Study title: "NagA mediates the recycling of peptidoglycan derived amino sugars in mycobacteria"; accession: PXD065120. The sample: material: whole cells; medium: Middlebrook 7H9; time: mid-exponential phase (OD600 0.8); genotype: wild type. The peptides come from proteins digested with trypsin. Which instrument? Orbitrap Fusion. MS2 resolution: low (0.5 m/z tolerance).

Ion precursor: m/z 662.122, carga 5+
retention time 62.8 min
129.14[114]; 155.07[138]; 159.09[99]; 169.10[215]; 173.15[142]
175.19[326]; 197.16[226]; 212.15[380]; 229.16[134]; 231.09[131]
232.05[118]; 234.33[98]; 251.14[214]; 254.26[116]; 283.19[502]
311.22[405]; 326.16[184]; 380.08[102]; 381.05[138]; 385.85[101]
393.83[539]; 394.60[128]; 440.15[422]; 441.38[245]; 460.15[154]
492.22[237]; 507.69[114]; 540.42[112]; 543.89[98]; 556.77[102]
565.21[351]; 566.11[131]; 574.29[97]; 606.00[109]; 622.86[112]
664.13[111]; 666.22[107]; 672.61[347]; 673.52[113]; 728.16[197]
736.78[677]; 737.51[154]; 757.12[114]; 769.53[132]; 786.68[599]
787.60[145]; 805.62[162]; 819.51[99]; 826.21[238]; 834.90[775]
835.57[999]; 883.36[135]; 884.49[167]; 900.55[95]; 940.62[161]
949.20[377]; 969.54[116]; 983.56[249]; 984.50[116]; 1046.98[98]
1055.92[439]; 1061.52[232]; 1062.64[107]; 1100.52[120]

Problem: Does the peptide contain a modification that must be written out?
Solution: Yes. To report: oxidation on M8.

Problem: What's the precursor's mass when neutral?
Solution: Computed: 3305.574 Da. Method: (m/z − 1.00728) × 5.

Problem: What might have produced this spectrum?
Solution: LHEGQTSM(ox)TVPGGVEVPVEVDDIDHFGNRR, probability 0.99

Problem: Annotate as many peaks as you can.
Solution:
y(1) 175.19
b(2) 251.14
b(5)^2 283.19
b(3) 380.08
y(6)^2 393.83
b(5) 565.21
b(5) M+1 566.11
y(10)^2 622.86
b(6) or y(17)^3 666.22
y(11)^2 672.61
y(20)^3 or y(12)^2 736.78
y(21)^3 or y(6)-NH3 769.53
y(6) or y(13)^2 786.68
y(14)^2 834.90
b(8)-NH3 or y(7)-H2O 883.36
y(15)^2 or y(7)-NH3 884.49
b(8) 900.55
y(16)^2 949.20
y(19)^2 1055.92
b(10) 1100.52

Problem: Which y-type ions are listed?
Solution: y1, y6, y10, y11, y14, y16 and y19.

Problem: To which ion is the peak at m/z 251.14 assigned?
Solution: Peak at m/z 251.14, assigned b(2): the first 2 residues (LH), charge 1+.

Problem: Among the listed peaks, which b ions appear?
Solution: b2, b3, b5, b8 and b10.